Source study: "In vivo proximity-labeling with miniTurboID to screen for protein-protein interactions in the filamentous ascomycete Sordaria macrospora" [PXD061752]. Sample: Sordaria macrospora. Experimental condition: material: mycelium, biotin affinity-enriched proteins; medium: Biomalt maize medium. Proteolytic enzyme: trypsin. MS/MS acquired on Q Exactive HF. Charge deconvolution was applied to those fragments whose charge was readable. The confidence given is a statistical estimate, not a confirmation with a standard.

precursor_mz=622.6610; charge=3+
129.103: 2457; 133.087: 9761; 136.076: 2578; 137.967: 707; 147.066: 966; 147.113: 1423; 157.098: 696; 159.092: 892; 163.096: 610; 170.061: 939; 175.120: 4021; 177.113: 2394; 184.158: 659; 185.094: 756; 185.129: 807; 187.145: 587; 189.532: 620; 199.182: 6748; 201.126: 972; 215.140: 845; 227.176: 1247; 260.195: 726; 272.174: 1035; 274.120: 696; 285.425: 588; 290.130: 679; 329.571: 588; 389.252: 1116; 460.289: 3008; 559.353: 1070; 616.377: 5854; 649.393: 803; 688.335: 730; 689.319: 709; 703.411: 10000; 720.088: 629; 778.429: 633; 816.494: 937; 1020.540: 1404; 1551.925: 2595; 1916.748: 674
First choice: SPVFEQFGSALSGVATIR (very strong, 99%)
Modified residues: none; Elemental formula: C84H132N22O26; Mass error: -3.8 ppm; Matched intensity: 38%; Bonds covered: 9 of 17; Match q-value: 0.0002; Source protein: Uncharacterized protein (SMACR_01630, A0A8S8ZWR4); Position in protein: 1159-1176; Species: Sordaria macrospora; Precursor neutral mass: 1864.961 Da
Peaks accounted for:
157.098 a_2
175.120 y_1
185.094 b_2
389.252 y_3
460.289 y_4
559.353 y_5
616.377 y_6
688.335 b_6
703.411 y_7
816.494 y_8